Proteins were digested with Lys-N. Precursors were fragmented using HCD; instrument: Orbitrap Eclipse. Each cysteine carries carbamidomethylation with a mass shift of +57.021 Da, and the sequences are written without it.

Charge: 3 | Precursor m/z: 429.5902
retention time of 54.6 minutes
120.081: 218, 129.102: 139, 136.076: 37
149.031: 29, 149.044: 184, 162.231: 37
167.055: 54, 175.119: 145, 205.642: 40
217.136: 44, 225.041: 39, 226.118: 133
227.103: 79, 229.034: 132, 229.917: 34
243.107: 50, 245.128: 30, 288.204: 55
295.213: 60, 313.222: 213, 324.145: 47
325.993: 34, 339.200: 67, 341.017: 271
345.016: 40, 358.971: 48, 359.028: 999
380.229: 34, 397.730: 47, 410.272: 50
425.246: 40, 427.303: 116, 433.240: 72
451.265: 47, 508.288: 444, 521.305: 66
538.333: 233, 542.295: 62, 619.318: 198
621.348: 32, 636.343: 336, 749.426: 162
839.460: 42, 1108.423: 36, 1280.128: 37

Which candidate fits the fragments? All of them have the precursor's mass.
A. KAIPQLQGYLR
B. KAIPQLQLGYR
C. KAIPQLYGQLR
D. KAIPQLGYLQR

A, KAIPQLQGYLR.

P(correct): 99%
Annotation:
mz,ion
136.076,Imm-Y
175.119,y1
205.642,b4++
288.204,y2
295.213,b3-H2O
313.222,b3
339.200,IPQ internal
410.272,b4
451.265,y3
508.288,y4
521.305,b5-NH3
538.333,b5
619.318,y5-NH3
636.343,y5
749.426,y6